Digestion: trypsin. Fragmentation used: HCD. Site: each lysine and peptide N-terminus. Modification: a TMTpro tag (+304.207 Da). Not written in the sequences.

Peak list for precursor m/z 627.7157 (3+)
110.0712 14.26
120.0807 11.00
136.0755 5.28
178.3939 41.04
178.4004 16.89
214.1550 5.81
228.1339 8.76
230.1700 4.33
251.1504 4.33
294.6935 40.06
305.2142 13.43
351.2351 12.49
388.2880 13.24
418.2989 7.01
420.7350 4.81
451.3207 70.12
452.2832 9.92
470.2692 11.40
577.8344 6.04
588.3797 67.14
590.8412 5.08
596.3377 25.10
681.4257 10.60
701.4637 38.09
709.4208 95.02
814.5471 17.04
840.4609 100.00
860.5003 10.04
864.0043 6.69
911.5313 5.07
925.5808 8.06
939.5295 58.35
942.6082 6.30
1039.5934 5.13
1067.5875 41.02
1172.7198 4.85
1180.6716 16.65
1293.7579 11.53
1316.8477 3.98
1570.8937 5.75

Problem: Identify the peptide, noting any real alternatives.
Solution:
  FSGLMVQLLHK, probability 0.99

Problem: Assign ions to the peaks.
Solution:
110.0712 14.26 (Imm-H)
120.0807 11.00 (Imm-F)
136.0755 5.28 (unassigned)
178.3939 41.04 (unassigned)
178.4004 16.89 (unassigned)
214.1550 5.81 (unassigned)
228.1339 8.76 (internal-VQ)
230.1700 4.33 (unassigned)
251.1504 4.33 (internal-LH)
294.6935 40.06 (y2^2)
305.2142 13.43 (cleaved tag)
351.2351 12.49 (y3^2)
388.2880 13.24 (unassigned)
418.2989 7.01 (unassigned)
420.7350 4.81 (unassigned)
451.3207 70.12 (y1)
452.2832 9.92 (b1)
470.2692 11.40 (unassigned)
577.8344 6.04 (unassigned)
588.3797 67.14 (y2)
590.8412 5.08 (unassigned)
596.3377 25.10 (b3)
681.4257 10.60 (a4)
701.4637 38.09 (y3)
709.4208 95.02 (b4)
814.5471 17.04 (y4)
840.4609 100.00 (b5)
860.5003 10.04 (unassigned)
864.0043 6.69 (unassigned)
911.5313 5.07 (a6)
925.5808 8.06 (y5-NH3)
939.5295 58.35 (b6)
942.6082 6.30 (y5)
1039.5934 5.13 (a7)
1067.5875 41.02 (b7)
1172.7198 4.85 (y7)
1180.6716 16.65 (b8)
1293.7579 11.53 (b9)
1316.8477 3.98 (unassigned)
1570.8937 5.75 (unassigned)

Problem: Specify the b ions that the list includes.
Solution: b1, b3, b4, b5, b6, b7, b8 and b9.

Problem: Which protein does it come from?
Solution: Ribosomal RNA small subunit methyltransferase NEP1 (EMG1, Q06287), residues 137 to 147.

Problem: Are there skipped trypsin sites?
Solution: Missed sites: 0.

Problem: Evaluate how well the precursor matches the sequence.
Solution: Using the theoretical m/z of 627.7140, one obtains an error of +2.6 ppm.